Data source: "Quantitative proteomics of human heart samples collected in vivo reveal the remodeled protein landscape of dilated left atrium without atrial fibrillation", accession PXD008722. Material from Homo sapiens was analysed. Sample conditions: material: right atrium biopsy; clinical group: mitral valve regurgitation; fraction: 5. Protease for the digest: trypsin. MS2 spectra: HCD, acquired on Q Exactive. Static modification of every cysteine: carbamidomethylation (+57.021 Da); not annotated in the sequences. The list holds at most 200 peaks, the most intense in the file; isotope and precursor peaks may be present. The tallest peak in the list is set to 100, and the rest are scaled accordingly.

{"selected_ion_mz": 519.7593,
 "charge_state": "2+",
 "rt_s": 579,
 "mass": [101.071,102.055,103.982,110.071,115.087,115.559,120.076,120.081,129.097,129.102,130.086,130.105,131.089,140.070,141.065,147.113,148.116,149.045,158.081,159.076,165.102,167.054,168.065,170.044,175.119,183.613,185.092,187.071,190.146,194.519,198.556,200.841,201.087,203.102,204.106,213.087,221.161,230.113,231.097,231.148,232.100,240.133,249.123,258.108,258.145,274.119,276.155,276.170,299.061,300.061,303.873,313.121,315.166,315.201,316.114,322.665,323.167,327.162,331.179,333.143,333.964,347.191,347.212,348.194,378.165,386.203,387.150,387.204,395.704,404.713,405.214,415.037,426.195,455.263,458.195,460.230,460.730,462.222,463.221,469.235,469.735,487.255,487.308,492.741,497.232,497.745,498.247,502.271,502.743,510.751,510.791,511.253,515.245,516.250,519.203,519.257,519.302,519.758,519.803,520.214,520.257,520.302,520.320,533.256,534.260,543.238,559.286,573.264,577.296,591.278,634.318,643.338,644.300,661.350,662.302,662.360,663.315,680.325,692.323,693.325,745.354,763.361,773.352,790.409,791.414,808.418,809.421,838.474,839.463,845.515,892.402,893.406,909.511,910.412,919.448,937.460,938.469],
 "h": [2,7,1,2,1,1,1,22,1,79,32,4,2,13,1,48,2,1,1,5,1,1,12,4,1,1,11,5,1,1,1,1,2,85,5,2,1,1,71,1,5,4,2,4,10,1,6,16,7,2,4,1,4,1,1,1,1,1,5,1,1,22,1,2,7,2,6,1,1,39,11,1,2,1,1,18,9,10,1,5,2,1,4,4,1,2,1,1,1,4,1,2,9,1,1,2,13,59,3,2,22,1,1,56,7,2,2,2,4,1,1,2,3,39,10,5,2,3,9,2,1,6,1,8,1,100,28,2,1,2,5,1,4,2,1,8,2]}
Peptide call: FKTEADAEK
How sure: 99%
Share of listed intensity explained: 43% | Protein: Nucleolin (NCL, P19338) | Protein's organism: Homo sapiens | Precursor neutral mass: 1037.504 Da | Specificity: one end was not made by the enzyme
Peak labels: Imm-E 102.055 | Imm-F 120.081 | y1-H2O 129.102 | y1-NH3 130.086 | y1-H2O isotope 130.105 | y1-NH3 isotope 131.089 | y1 147.113 | y1 isotope 148.116 | int ADA 258.108 | y2-H2O 258.145 | y2 276.155 | b2 276.170 | int EAD 316.114 | y3 347.191 | y3 isotope 348.194 | int EADA 387.150 | y4 462.222 | y4 isotope 463.221 | precursor-H2O 2+ 510.751 | precursor-H2O 2+ isotope 511.253 | y5-H2O 515.245 | y5-H2O isotope 516.250 | precursor 2+ 519.758 | precursor 2+ isotope 520.257 | y5 533.256 | y5 isotope 534.260 | b5-H2O 559.286 | b5 577.296 | y6 662.302 | b6 692.323 | b6 isotope 693.325 | b7-H2O 745.354 | b7 763.361 | b8 892.402 | b8 isotope 893.406